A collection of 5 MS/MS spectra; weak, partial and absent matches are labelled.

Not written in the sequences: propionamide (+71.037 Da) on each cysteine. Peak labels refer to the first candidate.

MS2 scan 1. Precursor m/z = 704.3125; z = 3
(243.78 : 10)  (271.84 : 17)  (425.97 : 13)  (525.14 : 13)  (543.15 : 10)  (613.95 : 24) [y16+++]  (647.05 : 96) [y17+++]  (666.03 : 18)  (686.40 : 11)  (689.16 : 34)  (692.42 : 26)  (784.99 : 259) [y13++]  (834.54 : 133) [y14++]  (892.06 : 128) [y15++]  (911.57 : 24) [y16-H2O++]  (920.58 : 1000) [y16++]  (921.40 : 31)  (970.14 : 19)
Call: DGVGDVCQDDFDADKVVDK
Match confidence: 90%
Calculated mass: 2109.9161 Da
Bonds covered: 5 of 18

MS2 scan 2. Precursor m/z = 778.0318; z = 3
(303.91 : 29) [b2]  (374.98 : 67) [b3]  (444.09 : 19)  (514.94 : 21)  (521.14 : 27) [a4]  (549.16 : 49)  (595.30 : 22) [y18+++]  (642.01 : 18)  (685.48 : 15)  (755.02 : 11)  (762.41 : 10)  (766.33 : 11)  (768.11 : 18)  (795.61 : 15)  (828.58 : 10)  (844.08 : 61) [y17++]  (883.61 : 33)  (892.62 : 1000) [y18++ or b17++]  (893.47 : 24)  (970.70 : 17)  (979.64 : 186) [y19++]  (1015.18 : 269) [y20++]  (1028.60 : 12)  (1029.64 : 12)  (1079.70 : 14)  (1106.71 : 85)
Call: CEACPPGYSGPTHQGVGLAFAK
Match confidence: 90%
Calculated mass: 2331.0776 Da
Bonds covered: 4 of 21

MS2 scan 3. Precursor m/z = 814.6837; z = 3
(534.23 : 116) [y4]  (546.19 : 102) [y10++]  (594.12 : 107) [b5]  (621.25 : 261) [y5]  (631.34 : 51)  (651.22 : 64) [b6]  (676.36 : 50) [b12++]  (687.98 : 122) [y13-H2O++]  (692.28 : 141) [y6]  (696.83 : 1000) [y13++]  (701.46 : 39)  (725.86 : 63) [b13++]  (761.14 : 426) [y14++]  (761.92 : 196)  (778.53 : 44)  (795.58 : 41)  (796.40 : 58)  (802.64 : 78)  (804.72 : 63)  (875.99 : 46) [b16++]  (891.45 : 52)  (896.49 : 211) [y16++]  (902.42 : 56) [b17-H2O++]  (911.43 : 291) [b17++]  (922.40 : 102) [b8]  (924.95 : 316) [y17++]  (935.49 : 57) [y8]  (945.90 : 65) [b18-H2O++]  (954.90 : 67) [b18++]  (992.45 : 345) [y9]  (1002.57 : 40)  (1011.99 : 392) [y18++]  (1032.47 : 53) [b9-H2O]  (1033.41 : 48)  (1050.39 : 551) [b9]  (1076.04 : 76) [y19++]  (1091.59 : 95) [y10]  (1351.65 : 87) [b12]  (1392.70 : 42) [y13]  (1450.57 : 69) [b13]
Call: GSFQCGPCQPGFVGDQASGCQR
Match confidence: 99%
Calculated mass: 2441.0311 Da
Bonds covered: 12 of 21

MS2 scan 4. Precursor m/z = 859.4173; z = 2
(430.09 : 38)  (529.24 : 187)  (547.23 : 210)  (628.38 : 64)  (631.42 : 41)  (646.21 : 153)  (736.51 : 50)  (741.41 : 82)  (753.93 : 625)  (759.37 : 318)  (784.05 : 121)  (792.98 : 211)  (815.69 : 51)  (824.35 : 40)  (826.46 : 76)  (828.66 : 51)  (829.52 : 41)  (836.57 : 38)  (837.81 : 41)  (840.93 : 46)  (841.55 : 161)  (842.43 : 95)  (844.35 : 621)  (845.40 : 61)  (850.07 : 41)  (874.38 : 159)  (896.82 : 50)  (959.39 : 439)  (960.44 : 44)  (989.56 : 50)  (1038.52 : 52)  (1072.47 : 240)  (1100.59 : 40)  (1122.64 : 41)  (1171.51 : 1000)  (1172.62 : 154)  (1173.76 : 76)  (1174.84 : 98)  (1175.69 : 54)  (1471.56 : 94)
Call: none found

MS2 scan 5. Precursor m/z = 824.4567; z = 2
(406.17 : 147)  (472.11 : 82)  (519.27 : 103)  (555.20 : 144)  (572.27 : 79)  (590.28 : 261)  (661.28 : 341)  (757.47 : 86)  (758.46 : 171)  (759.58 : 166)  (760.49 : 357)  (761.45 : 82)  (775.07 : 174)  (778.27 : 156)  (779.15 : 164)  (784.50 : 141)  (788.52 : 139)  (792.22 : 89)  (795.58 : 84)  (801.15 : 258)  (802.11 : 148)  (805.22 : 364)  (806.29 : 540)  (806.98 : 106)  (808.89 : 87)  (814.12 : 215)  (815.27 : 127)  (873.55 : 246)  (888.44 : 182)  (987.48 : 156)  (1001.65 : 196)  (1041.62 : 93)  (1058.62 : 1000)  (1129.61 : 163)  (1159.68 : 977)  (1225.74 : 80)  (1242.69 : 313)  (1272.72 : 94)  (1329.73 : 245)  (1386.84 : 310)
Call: unassigned

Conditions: The sample material stems from Homo sapiens. Cleavage enzyme: trypsin. Peptides were fragmented with CID and the spectra were recorded on LTQ Orbitrap Velos. The fragment scans are low resolution (about ±0.5 m/z).